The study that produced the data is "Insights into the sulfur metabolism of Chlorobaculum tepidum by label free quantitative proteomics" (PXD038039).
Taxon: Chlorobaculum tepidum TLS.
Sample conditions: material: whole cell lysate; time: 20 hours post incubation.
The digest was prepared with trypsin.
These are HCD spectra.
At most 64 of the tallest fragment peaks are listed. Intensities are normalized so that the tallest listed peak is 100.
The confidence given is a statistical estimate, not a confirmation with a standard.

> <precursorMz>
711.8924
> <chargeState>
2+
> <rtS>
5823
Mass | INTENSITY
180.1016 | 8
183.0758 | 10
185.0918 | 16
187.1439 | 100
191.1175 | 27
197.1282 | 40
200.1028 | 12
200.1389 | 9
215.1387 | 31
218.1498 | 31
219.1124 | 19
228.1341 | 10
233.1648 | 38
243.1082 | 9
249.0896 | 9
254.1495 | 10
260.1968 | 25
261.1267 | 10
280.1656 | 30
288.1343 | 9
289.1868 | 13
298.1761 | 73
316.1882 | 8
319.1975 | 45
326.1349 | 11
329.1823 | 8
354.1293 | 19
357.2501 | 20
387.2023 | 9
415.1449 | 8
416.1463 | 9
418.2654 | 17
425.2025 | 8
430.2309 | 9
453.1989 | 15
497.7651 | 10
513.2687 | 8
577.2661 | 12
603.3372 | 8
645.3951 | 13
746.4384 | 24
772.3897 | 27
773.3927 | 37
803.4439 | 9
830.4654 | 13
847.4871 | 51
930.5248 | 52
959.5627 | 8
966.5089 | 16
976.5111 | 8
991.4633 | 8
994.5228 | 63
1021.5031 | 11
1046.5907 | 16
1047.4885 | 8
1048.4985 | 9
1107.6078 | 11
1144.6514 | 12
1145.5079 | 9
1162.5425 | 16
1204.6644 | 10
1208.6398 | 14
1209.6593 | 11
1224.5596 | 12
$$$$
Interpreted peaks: 218.1498: y2 +AK, 319.1975: y3 +T, 418.2654: y4 +V, 645.3951: y6 +NL, 746.4384: y7 +T, 847.4871: y8 +T, 994.5228: y9 +M[Oxidation], 497.7651: y9++, 1107.6078: y10 +I, 215.1387: b2 +IT, 316.1882: b3 +T, 200.1389: y2-H2O, 830.4654: y8-NH3, 930.5248: y9-CH4SO, 976.5111: y9-H2O, 1144.6514: y11-CH4SO, 197.1282: b2-H2O, 298.1761: b3-H2O, 187.1439: a2, 228.1341: internal NL, 249.0896: internal M[Oxidation]T, 261.1267: internal IM[Oxidation], 329.1823: internal TNL, 430.2309: internal TTNL
What it could be:
1. ITTIM[Oxidation]TTNLVTAK	90%
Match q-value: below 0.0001
Species: Chlorobaculum tepidum
Observed mass: 1421.770 Da